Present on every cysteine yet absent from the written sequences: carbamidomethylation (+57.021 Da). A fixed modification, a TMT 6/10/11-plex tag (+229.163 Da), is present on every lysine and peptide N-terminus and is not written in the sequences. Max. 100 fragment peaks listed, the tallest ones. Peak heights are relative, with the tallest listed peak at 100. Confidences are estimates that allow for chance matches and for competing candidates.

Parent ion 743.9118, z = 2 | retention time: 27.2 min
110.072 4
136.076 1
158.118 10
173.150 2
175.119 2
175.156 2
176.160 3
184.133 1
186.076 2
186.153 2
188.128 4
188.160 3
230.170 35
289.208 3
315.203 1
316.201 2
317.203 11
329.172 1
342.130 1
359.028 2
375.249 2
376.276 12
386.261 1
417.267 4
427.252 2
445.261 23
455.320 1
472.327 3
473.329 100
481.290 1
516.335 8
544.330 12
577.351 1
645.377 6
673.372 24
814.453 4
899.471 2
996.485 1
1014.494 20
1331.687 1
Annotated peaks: 230.170 -> cleaved tag, 289.208 -> a1, 317.203 -> b1, 342.130 -> internal-PED, 376.276 -> y1, 417.267 -> a2, 427.252 -> b2-H2O, 445.261 -> b2, 455.320 -> y2-H2O, 473.329 -> y2, 516.335 -> a3, 544.330 -> b3, 645.377 -> a4, 673.372 -> b4, 814.453 -> y5, 899.471 -> b6, 996.485 -> b7-H2O, 1014.494 -> b7
Likeliest peptide: SQVEPEDPK [confident, 99%]
Elemental formula: C59[13C]8H109N13[15N]2O22
Theoretical neutral mass: 1485.8081 Da
Error: +0.7 ppm
Share of listed intensity explained: 84%
Bond coverage: 7 of 8
Protein match: Opioid growth factor receptor (Ogfr, Q99PG2)

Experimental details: Organism of origin: Mus musculus. Proteolysis was carried out with trypsin. The instrument was Q Exactive, and the fragmentation method was HCD.